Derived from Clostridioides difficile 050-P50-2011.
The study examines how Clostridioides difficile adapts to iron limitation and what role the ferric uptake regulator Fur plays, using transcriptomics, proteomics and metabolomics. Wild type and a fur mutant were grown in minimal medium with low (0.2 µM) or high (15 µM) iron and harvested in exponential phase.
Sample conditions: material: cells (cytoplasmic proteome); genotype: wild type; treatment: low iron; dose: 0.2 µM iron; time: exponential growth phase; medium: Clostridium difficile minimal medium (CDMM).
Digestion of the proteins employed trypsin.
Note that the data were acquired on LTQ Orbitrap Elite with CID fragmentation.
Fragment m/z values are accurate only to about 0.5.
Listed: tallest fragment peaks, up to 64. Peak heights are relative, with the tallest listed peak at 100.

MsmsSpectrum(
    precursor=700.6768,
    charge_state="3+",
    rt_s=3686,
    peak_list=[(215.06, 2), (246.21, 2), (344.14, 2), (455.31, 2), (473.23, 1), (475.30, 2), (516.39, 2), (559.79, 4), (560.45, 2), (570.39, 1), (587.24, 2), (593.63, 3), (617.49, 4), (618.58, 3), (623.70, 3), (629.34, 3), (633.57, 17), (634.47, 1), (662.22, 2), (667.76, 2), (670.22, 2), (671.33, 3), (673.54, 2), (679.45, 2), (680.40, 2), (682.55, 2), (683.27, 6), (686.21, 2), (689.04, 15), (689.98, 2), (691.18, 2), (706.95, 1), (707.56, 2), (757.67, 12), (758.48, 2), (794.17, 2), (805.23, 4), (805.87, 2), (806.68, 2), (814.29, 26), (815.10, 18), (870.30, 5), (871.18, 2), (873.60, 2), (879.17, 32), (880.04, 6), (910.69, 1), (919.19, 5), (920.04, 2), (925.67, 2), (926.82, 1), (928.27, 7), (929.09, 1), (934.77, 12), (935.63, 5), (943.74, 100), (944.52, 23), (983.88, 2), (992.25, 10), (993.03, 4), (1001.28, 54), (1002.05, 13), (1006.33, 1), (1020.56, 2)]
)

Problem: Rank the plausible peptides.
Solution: VDEENTFFSSNEIVKDVK (prob. 99%)

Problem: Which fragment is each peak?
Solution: 943.74: y16++, 1001.28: y17++, 879.17: y15++, 814.29: y14++, 633.57: y11++, 757.67: y13++, 934.77: y16-H2O++ or y16-NH3++, 992.25: y17-H2O++, 928.27: b16++, 559.79: y10++, 671.33: b6-NH3+, 246.21: y2+, 215.06: b2+